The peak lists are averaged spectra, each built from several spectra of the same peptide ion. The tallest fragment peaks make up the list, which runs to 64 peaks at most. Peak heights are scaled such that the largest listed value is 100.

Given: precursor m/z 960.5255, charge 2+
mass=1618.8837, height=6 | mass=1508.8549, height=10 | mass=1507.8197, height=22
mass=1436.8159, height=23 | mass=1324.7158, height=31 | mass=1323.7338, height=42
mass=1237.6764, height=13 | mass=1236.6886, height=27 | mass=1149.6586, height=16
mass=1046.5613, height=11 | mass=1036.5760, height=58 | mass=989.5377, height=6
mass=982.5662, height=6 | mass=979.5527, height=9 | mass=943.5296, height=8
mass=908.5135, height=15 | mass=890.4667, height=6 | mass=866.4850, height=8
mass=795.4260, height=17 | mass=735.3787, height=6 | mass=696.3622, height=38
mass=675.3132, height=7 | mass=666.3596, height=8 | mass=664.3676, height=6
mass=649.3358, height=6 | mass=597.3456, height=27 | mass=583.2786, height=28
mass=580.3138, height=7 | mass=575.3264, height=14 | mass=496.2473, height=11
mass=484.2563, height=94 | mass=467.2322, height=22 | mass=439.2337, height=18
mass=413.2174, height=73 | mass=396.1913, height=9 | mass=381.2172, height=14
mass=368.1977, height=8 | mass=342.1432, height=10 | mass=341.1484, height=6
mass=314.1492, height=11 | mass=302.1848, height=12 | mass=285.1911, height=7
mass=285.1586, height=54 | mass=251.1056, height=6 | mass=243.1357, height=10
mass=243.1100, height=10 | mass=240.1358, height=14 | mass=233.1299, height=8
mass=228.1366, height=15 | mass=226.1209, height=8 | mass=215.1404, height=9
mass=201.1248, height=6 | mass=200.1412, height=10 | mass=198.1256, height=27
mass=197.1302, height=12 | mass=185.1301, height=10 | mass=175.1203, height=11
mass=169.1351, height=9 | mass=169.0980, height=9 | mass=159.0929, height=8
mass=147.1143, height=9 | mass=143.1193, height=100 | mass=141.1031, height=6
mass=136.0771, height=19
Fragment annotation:
147.1143  y1 +K
381.2172  y3 +YA
496.2473  y4 +D
583.2786  y5 +S
696.3622  y6 +L
795.4260  y7 +V
908.5135  y8 +L
979.5527  y9 +A
1036.5760  y10 +G
1149.6586  y11 +I
575.3264  y11(2+)
1236.6886  y12 +S
1323.7338  y13 +S
1436.8159  y14 +L
285.1586  b2 +(cam)-IN
413.2174  b3 +Q
484.2563  b4 +A
597.3456  b5 +L
200.1412  y2-H2O
201.1248  y2-NH3
1618.8837  y16-NH3
396.1913  b3-NH3
467.2322  b4-NH3
580.3138  b5-NH3
666.3596  b6-H2O
866.4850  b8-H2O
143.1193  a1
185.1301  internal AL
243.1100  internal NQ
314.1492  internal NQA
136.0771  immonium Y
1237.6764  y12 iso1
1324.7158  y13 iso1
Peptide call: (cam)-INQALSSIGALVLSDYAK
Probability correct: 99%
Mods: carbamidomethylation on the N-terminus
Calculated monoisotopic mass: 1919.0364 Da
Matched intensity: 73%
Cleavages seen: 15 of 17
Source protein: Bifunctional protein HldE (hldE, P76658)
Location: 137-154
Residues whose order the peaks leave open: I1-N2, Y16-A17

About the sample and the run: Taxonomy: Escherichia coli. These are HCD spectra.